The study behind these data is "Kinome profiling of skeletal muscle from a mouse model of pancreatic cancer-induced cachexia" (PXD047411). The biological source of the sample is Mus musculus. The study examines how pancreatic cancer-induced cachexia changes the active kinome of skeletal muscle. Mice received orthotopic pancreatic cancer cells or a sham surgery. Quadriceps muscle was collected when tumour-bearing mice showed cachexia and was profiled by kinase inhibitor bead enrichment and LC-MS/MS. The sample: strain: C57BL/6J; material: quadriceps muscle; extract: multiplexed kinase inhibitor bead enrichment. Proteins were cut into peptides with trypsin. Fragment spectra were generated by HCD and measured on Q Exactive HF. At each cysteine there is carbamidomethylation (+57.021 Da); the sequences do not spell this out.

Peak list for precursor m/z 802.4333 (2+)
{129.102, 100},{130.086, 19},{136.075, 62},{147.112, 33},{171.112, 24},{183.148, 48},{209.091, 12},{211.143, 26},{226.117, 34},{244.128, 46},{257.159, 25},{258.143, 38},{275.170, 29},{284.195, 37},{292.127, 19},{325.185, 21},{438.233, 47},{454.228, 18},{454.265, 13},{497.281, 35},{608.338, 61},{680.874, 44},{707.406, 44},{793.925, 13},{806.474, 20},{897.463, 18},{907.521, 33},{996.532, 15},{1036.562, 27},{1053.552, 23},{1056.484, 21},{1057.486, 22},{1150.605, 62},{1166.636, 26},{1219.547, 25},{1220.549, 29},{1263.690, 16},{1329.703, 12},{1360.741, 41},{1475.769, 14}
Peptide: KDPLNETVVGLYQK 99%
Modifications: none | Chemical formula: C72H118N18O23 | Measured neutral mass: 1602.852 Da | Cleavage: one end was not made by the enzyme
Fragment matches: 147.112 [y1]; 275.170 [y2]; 438.233 [y3]; 608.338 [y5]; 707.406 [y6]; 806.474 [y7]; 907.521 [y8]; 1036.562 [y9]; 1150.605 [y10]; 1263.690 [y11]; 1360.741 [y12]; 680.874 [y12^2]; 1475.769 [y13]; 244.128 [b2]; 454.265 [b4]; 897.463 [b8]; 996.532 [b9]; 1053.552 [b10]; 1166.636 [b11]; 1329.703 [b12]; 129.102 [y1-H2O]; 130.086 [y1-NH3]; 257.159 [y2-H2O]; 258.143 [y2-NH3]; 226.117 [b2-H2O]; 793.925 [p-NH3^2]; 171.112 [internal-GL]; 183.148 [internal-PL-CO]; 211.143 [internal-PL]; 292.127 [internal-YQ]; 325.185 [internal-PLN]; 454.228 [internal-PLNE]; 136.075 [immonium Y]